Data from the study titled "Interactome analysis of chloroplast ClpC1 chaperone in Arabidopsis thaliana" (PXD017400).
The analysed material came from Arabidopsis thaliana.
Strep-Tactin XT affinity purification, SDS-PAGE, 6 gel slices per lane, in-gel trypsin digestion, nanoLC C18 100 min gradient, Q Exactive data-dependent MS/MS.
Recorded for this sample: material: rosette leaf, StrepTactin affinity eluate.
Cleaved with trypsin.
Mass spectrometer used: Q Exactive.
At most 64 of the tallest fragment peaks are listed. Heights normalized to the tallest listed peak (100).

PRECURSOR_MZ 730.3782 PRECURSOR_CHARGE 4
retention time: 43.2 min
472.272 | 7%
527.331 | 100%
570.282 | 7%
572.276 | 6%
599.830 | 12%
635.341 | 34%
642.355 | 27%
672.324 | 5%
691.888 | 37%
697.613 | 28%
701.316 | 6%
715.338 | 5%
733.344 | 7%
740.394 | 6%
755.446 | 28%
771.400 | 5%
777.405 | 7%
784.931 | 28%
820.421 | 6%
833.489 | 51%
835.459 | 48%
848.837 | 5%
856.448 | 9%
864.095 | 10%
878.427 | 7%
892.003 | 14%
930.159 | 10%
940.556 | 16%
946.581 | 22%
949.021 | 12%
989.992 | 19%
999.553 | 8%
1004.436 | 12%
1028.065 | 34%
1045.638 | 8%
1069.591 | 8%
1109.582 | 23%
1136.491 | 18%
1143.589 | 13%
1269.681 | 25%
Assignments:
- y5, 527.331
- y6 +D, 642.355
- y7 +L, 755.446
- y9 +GK, 940.556
- y10 +E, 1069.591
- y11++ +E, 599.830
- y12 +A, 1269.681
- y12++, 635.341
- y13++ +L, 691.888
- y14++ +K[+58.0055], 784.931
- y15++ +T, 835.459
- y16++ +L, 892.003
- y17++ +N, 949.021
- y18++ +T, 999.553
- y19++ +G, 1028.065
- y20++ +Y, 1109.582
- y25++++, 697.613
- b5, 572.276
- b6 +E, 701.316
- b10, 1136.491
- b9-H2O, 1004.436
- PTLEEY internal, 733.344
Possible sequences:
1) MPTLEEYGTNLTK[+58.0055]LAEEGKLDPVVGR | fair, 75%
2) another sequence or form | speculative, 25%